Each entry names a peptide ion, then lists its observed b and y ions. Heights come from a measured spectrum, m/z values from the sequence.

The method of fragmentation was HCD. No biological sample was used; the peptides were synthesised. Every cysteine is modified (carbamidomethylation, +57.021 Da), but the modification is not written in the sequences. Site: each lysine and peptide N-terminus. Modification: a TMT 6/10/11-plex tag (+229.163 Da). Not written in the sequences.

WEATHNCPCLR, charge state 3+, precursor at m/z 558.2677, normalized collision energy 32
175.119	17	y1
273.147	5	y4^2
288.203	4	y2
353.162	4	y5^2
410.184	2	y6^2
416.250	5	b1
427.722	34	b5^2
448.234	5	y3
478.713	33	y7^2
484.743	48	b6^2
529.237	5	y8^2
545.292	100	b2
564.755	34	y9^2
613.285	1	b8^2
616.329	28	b3
629.277	2	y10^2
693.300	5	b9^2
705.317	39	y5
717.377	56	b4
749.842	2	b10^2
819.360	52	y6
854.436	4	b5
956.419	5	y7
968.479	1	b6
1057.467	1	y8

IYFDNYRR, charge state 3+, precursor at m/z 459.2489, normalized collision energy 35
175.119	39	y1
247.645	6	y3^2
304.667	100	y4^2
331.220	2	y2
343.254	37	b1
362.180	3	y5^2
435.714	3	y6^2
494.283	2	y3
506.318	43	b2
517.246	14	y7^2
601.314	5	b7^2
608.326	5	y4
653.386	7	b3
723.353	1	y5
768.413	23	b4
870.422	1	y6
882.456	2	b5
1033.485	1	y7

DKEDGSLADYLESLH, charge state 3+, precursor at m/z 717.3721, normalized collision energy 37
156.077	66	y1
269.161	6	y2
345.197	3	b1
351.731	1	b2^2
356.193	4	y3
416.252	2	b3^2
473.766	29	b4^2
485.235	2	y4
502.277	2	b5^2
545.793	9	b6^2
602.335	9	b7^2
637.853	9	b8^2
695.367	100	b9^2
776.898	40	b10^2
833.440	14	b11^2
897.962	10	b12^2
941.478	5	b13^2
946.525	2	b4
1389.726	2	b9
1552.790	1	b10

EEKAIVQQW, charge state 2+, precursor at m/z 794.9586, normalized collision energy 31
205.097	10	y1
333.156	8	y2
359.213	7	b1
458.779	25	b4^2
461.214	3	y3
488.255	8	b2
515.321	57	b5^2
560.283	1	y4
564.855	64	b6^2
628.884	100	b7^2
692.914	91	b8^2
845.513	8	b3
916.550	18	b4
1029.635	25	b5
1101.662	6	y7
1128.703	23	b6
1230.704	5	y8
1256.761	15	b7
1384.820	1	b8

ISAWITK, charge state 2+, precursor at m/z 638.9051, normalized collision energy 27
343.254	100	b1
376.276	33	y1
430.286	34	b2
477.323	54	y2
501.323	43	b3
590.407	42	y3
687.403	34	b4
776.487	30	y4
800.487	23	b5
847.524	13	y5
901.534	7	b6
934.556	50	y6

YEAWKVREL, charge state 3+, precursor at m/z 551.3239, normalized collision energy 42
132.102	14	y1
261.145	3	y2
393.234	36	b1
417.246	13	y3
437.290	3	y5^2
516.314	12	y4
522.276	61	b2
530.329	7	y6^2
565.848	23	y7^2
568.829	100	b5^2
593.313	48	b3
618.363	25	b6^2
630.369	12	y8^2
779.393	13	b4
873.572	4	y5
1059.651	3	y6
1130.688	3	y7
1259.731	3	y8

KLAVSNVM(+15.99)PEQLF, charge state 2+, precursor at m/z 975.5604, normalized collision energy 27
166.086	6	y1
279.170	3	y2
407.229	8	y3
536.350	7	b6^2
585.884	26	b7^2
587.428	8	b1
633.324	70	y5
659.402	100	b8^2
700.512	5	b2
707.928	2	b9^2
771.549	8	b3
772.450	43	b10^2
780.360	10	y6
836.479	99	b11^2
870.618	16	b4
893.021	69	b12^2
957.650	5	b5
1071.693	12	b6
1080.503	1	y9
1170.761	27	b7
1317.797	62	b8
1543.892	3	b10